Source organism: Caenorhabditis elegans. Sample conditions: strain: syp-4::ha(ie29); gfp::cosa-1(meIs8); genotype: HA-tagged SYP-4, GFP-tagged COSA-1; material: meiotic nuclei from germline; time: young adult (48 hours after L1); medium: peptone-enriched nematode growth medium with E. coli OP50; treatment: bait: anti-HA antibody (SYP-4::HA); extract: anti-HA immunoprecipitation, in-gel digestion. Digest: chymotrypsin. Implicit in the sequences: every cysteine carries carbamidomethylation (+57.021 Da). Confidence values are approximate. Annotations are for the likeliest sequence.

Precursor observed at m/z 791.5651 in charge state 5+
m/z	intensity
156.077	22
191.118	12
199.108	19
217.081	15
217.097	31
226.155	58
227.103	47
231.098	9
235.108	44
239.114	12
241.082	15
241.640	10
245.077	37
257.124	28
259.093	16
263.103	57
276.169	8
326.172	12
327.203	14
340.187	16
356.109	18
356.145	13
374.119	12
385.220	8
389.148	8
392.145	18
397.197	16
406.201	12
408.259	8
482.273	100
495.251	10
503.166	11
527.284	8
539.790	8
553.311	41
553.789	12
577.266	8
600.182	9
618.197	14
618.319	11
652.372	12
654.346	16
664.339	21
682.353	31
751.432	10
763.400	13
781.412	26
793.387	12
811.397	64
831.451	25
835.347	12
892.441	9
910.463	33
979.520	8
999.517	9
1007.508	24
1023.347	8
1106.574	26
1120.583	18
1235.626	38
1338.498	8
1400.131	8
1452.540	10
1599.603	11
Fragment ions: 156.077 [y1 +H]; 257.124 [y2 +T]; 385.220 [y3 +K]; 482.273 [y4 +P]; 241.640 [y4²⁺]; 553.311 [y5 +A]; 682.353 [y6 +E]; 811.397 [y7 +E]; 406.201 [y7²⁺]; 910.463 [y8 +V]; 1235.626 [y11 +PEV]; 618.319 [y11²⁺]; 263.103 [b2 +FD]; 392.145 [b3 +E]; 1023.347 [b8]; 1599.603 [b13]; 239.114 [y2-H2O]; 664.339 [y6-H2O]; 793.387 [y7-H2O]; 397.197 [y7-H2O²⁺]; 999.517 [y18-H2O²⁺]; 235.108 [a2]; 199.108 [int. PE-CO]; 217.081 [int. DE-CO]; 226.155 [int. PK]; 227.103 [int. PE]; 231.098 [int. EE-CO]; 241.082 [int. EE-H2O]; 245.077 [int. DE]; 259.093 [int. EE]; 276.169 [int. FK]; 326.172 [int. VPE]; 327.203 [int. PKT]; 340.187 [int. PEL]; 356.109 [int. DEE-H2O]; 356.145 [int. PEE]; 374.119 [int. DEE]; 503.166 [int. EEDE]; 652.372 [int. PKTVPE]
Possible sequences:
- FDEEDEEEDFKDAPELPEEPKTVPEVVEEAPKTH [0.90]
Modified residues: none
Chemical formula: C173H257N39O67
Monoisotopic mass: 3952.7902 Da
Precursor mass error: -0.3 ppm
Bond coverage: 13 of 33
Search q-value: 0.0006
From protein: Protein phosphatase 1 regulatory subunit 21 N-terminal domain-containing protein (CELE_F33E11.3, O61853)
Location: 455-488
Taxon: Caenorhabditis elegans
Precursor neutral mass: 3952.789 Da